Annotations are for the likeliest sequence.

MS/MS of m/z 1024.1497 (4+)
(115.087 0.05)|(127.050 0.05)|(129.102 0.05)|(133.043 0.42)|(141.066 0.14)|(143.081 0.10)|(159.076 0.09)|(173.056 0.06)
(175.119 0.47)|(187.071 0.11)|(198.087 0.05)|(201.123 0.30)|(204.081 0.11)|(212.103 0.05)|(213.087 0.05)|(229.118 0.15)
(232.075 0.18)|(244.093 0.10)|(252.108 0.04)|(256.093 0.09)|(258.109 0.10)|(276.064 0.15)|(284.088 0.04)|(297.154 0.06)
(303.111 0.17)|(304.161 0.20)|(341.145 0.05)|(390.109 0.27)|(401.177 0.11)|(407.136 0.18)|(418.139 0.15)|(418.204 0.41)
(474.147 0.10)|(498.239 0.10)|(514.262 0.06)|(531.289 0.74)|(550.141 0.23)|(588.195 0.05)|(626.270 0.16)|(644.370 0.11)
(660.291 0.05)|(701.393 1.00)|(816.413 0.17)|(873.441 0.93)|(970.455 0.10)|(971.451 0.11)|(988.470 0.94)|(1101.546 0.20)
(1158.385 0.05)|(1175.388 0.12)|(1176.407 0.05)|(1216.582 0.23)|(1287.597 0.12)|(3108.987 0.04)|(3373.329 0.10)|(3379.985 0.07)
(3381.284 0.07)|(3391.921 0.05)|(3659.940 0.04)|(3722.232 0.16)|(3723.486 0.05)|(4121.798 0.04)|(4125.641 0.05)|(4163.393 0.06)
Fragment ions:
  175.119 y1 +R
  304.161 y2 +E
  418.204 y3 +N
  531.289 y4 +L
  644.370 y5 +I
  701.393 y6 +G
  816.413 y7 +D
  873.441 y8 +G
  988.470 y9 +D
  1101.546 y10 +I
  1216.582 y11 +D
  1287.597 y12 +A
  276.064 b2 +C(cam)D
  390.109 b3 +N
  550.141 b4 +C(cam)
  1175.388 b9
  588.195 b9²⁺
  401.177 y3-NH3
  514.262 y4-NH3
  970.455 y9-H2O
  971.451 y9-NH3
  1158.385 b9-NH3
  133.043 a1
  115.087 internal AA-CO
  143.081 internal AA
  159.076 internal AD-CO
  173.056 internal N(deam)G
  187.071 internal AD
  201.123 internal DI-CO
  204.081 internal AC(cam)-CO
  212.103 internal NP
  213.087 internal PD
  229.118 internal DI
  232.075 internal AC(cam)
  244.093 internal DQ
  252.108 internal NH
  258.109 internal AAD
  303.111 internal AC(cam)A
  341.145 internal PDQ
  418.139 internal DAC(cam)A
  626.270 internal PYNHN
Rank 1: C(cam)DNC(cam)PYNHNPDQADTDNN(deam)GEGDAC(cam)AADIDGDGILNER
Posterior probability: 0.65
Also possible: C(cam)DNC(cam)PYNHNPDQADTDN(deam)NGEGDAC(cam)AADIDGDGILNER (0.15); C(cam)DNC(cam)PYNHNPDQ(deam)ADTDNNGEGDAC(cam)AADIDGDGILNER (0.05); other (0.15)

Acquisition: The sample was sourced from Homo sapiens. Experimental condition: strain: primary human umbilical vein endothelial cells (HUVEC); material: cells; extract: nuclear protein fraction; treatment: untreated control; method: Q Exactive, data-dependent label-free. Proteins were proteolysed with trypsin. Precursor fragmentation: HCD.